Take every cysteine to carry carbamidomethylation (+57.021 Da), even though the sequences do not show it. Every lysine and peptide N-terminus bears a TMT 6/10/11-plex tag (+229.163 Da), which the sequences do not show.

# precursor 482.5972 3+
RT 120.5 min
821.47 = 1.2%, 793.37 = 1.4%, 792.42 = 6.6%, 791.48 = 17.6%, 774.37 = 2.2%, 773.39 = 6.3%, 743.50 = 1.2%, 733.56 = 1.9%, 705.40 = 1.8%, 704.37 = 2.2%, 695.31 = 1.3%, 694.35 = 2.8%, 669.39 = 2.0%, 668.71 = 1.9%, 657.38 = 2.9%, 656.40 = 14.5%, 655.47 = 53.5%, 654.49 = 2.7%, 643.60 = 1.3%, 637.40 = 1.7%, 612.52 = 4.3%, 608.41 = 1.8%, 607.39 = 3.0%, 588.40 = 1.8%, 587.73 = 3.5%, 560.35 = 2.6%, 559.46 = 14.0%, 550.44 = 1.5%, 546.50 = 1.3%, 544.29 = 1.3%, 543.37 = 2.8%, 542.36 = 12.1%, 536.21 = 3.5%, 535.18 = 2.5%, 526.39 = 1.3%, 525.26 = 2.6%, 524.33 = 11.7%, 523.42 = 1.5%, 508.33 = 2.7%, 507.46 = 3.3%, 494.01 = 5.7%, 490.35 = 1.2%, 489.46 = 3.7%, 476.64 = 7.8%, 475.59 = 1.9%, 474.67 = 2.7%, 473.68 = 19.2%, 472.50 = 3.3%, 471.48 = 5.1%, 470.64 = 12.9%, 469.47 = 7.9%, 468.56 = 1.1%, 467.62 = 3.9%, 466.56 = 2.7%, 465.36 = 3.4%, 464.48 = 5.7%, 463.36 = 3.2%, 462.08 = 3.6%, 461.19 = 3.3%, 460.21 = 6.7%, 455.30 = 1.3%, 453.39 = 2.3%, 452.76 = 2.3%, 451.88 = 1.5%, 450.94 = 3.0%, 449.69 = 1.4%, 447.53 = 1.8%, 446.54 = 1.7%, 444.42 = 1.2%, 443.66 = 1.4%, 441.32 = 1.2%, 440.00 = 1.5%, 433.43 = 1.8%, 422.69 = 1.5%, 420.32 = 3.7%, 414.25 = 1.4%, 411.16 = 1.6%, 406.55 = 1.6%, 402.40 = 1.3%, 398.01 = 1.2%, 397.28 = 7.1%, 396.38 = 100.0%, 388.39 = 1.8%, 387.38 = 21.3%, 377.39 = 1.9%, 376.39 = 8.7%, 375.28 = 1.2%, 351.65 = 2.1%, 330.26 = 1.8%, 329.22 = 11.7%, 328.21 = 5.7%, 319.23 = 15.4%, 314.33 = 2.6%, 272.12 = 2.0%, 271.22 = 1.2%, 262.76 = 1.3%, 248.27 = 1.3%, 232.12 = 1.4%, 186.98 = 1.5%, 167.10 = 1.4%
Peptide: GAPSLPSFMGPR 99%
Mods: only the fixed ones; Elemental formula: C62[13C]4H105N16[15N]O17S; Mass error: -0.1 ppm; Explained intensity: 54%; Bonds covered: 7 of 11; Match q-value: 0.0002; Protein: Leucine zipper putative tumor suppressor 2 (LZTS2, Q9BRK4); Protein's organism: Homo sapiens; Order not shown by the fragments: G1-S4, P11-R12
Annotation:
- y(2), 272.12
- y(3), 329.22
- y(7)-H2O²⁺, 387.38
- y(7)²⁺, 396.38
- b(7)²⁺, 420.32
- y(8)²⁺, 452.76
- y(4), 460.21
- b(4)-H2O, 524.33
- b(4)-H2O+i, 525.26
- b(4), 542.36
- b(4)+i, 543.37
- b(9)²⁺, 559.46
- y(5), 607.39
- b(5), 655.47
- b(5)+i, 656.40
- y(6), 694.35
- y(6)+i, 695.31
- y(7), 791.48
- y(7)+i, 792.42

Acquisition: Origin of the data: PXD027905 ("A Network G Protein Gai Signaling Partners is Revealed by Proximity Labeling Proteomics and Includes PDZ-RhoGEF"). The sample under study is from Homo sapiens. The proteins underwent trypsin digestion. Acquisition: CID on Orbitrap Fusion. Expect fragment mass errors of up to 0.5 m/z.